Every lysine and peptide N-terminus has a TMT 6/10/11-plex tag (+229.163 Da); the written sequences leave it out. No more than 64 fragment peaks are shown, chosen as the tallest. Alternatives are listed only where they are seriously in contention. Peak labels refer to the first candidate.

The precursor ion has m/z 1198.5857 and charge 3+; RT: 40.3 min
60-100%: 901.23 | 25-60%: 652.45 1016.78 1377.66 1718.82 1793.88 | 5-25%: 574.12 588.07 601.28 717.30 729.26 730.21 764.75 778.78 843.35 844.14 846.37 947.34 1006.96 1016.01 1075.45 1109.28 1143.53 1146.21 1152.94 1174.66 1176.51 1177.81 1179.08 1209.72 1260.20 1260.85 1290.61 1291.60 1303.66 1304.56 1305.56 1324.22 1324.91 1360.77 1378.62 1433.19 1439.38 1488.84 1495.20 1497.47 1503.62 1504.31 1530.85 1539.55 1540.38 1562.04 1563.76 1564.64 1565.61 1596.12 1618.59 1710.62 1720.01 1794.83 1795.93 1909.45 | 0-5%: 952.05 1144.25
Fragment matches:
717.30  y6
846.37  y7
947.34  y8
1075.45  y9
1176.51  y10
1290.61  y11
1377.66  y12
1563.76  y13
1793.88  y15
1146.21  y20^2+
1497.47  y24^2+
1562.04  y25^2+
1618.59  y26^2+
601.28  b3
730.21  b4
1174.66  b6
1303.66  b7
652.45  b7^2+
778.78  b10^2+
843.35  b11^2+
901.23  b12^2+
1016.01  b14^2+
1109.28  b15^2+
1209.72  b17^2+
1260.20  b18^2+
1324.22  b19^2+
1439.38  b21^2+
1503.62  b22^2+
1539.55  b23^2+
1596.12  b24^2+
1710.62  b26^2+
1006.96  b14-18^2+
1143.53  b16-18^2+
588.07  b6^2+ or y5
1291.60  y11 13C
1304.56  b7 13C
1378.62  y12 13C
1564.64  y13 13C
1794.83  y15 13C
Peptide: EIEESKEPGVEDTEWSNTQTEEAIQTR 99%
Modifications: only the fixed ones
Protein: Serine/threonine-protein kinase VRK1 (VRK1, Q99986)
Position in protein: 361-387
Protein's organism: Homo sapiens
Observed mass: 3592.735 Da
Residues the ladder does not order: S5-K6, P8-V10, T13-E14, Q25-T26

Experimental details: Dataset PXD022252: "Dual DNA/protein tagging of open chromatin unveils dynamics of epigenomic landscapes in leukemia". Sample from Homo sapiens. Sample details: material: nuclear lysate; extract: streptavidin enrichment of biotin-tagged chromatin proteins. Protease: trypsin. Spectra were acquired by CID fragmentation; the instrument was LTQ Orbitrap. Fragment tolerance: 0.5 m/z.